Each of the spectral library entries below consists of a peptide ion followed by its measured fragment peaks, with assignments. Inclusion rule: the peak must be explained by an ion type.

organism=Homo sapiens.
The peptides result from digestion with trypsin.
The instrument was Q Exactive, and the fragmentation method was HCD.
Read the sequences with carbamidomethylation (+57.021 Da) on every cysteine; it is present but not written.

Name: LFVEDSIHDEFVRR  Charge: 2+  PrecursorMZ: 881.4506
[1587.781,143] [b13]
[1056.496,291] [b9]
[958.492,123] [y7]
[941.464,157] [b8]
[872.938,490] [precursor-NH3^2]
[872.444,246] [precursor-H2O^2]
[751.374,137] [y12^2]
[707.337,138] [b12-H2O^2]
[706.398,393] [y5]
[637.316,207] [y10^2]
[579.803,999] [y9^2]
[261.160,229] [b2]
[233.165,158] [a2]
[175.119,760] [y1]
[120.081,147] [F immonium]
[112.087,90] [R-NH3 immonium]
[110.071,113] [H immonium]
Posterior probability: 99%

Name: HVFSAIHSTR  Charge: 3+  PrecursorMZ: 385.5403
[918.478,48] [y8]
[771.409,206] [y7]
[684.378,79] [y6]
[655.354,56] [b6]
[627.359,34] [a6]
[613.341,89] [y5]
[542.271,114] [b5]
[524.260,121] [b5-H2O]
[514.277,35] [a5]
[500.256,495] [y4]
[483.229,33] [y4-NH3]
[482.247,45] [y4-H2O]
[471.234,47] [b4]
[459.742,67] [y8^2]
[453.224,56] [b4-H2O]
[366.192,62] [b3-H2O]
[363.198,383] [y3]
[342.692,26] [y6^2]
[307.174,41] [y5^2]
[306.145,29] [internal FSA]
[288.134,67] [internal FSA-H2O]
[276.166,45] [y2]
[250.632,264] [y4^2]
[247.144,29] [internal VF]
[241.627,81] [y4-H2O^2]
[237.134,239] [b2]
[225.098,42] [internal HS]
[219.149,68] [internal VF-CO]
[209.139,319] [a2]
[175.119,239] [y1]
[158.092,44] [y1-NH3]
[120.081,198] [F immonium]
[112.087,31] [R-NH3 immonium]
[110.071,999] [H immonium]
Posterior probability: 99%

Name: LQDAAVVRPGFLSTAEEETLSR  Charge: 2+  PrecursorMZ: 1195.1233
[2215.120,12] [b21]
[1913.961,60] [b18]
[1784.921,45] [b17]
[1774.894,30] [y16-NH3]
[1675.825,43] [y15-NH3]
[1655.863,75] [b16]
[1536.755,198] [y14]
[1267.714,25] [b12]
[1235.597,12] [y11]
[1186.114,326] [precursor-H2O^2]
[1122.528,14] [y10]
[1074.551,75] [y20^2]
[1017.034,999] [y19^2]
[981.519,31] [y18^2]
[945.997,13] [y17^2]
[896.465,15] [y16^2]
[853.487,116] [b8]
[846.936,23] [y15^2]
[836.457,15] [b8-NH3]
[734.367,91] [y6]
[605.325,86] [y5]
[598.318,29] [b6]
[499.250,27] [b5]
[476.282,124] [y4]
[357.176,43] [b3]
[175.119,110] [y1]
Posterior probability: 99%

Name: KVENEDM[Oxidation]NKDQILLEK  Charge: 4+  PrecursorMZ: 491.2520
[976.403,78] [b8]
[858.490,117] [y7]
[730.838,53] [b12^2]
[726.438,55] [y6-NH3]
[715.323,180] [b6]
[674.295,175] [b11^2]
[665.784,120] [b11-NH3^2]
[665.287,114] [b11-H2O^2]
[624.334,119] [y10^2]
[615.407,156] [y5]
[610.265,217] [b10^2]
[601.256,138] [b10-H2O^2]
[600.296,147] [b5]
[583.273,54] [b5-NH3]
[550.819,110] [y9^2]
[502.323,958] [y4]
[471.256,160] [b4]
[454.229,180] [b4-NH3]
[389.239,845] [y3]
[357.212,213] [b3]
[339.203,65] [b3-H2O]
[276.155,518] [y2]
[258.145,542] [y2-H2O]
[251.665,77] [y4^2]
[244.093,162] [internal EN]
[243.133,84] [internal LE]
[228.170,77] [b2]
[227.175,174] [internal IL]
[226.082,62] [internal EN-H2O]
[215.139,123] [internal LE-CO]
[199.180,210] [internal IL-CO]
[147.113,575] [y1]
[130.086,260] [y1-NH3]
[129.102,999] [y1-H2O]
[102.055,227] [E immonium]
[101.108,63] [a1]
[101.071,106] [Q immonium]
Posterior probability: 99%

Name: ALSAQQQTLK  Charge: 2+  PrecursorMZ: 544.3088
[903.488,995] [y8]
[886.463,84] [y8-NH3]
[885.479,68] [y8-H2O]
[816.456,281] [y7]
[745.419,253] [y6]
[728.393,179] [y6-NH3]
[727.408,54] [y6-H2O]
[617.360,198] [y5]
[600.333,92] [y5-NH3]
[599.353,53] [y5-H2O]
[489.302,113] [y4]
[472.275,55] [y4-NH3]
[373.212,44] [y6^2]
[364.208,60] [y6-H2O^2]
[361.244,121] [y3]
[325.186,55] [b4-H2O]
[272.160,76] [b3]
[260.197,66] [y2]
[257.124,78] [internal QQ]
[254.150,134] [b3-H2O]
[201.123,49] [internal LS]
[185.128,371] [b2]
[159.076,94] [internal SA]
[157.133,999] [a2]
[147.113,435] [y1]
[131.081,108] [internal SA-CO]
[130.086,253] [y1-NH3]
[129.102,731] [y1-H2O]
[101.071,132] [Q immonium]
Posterior probability: 99%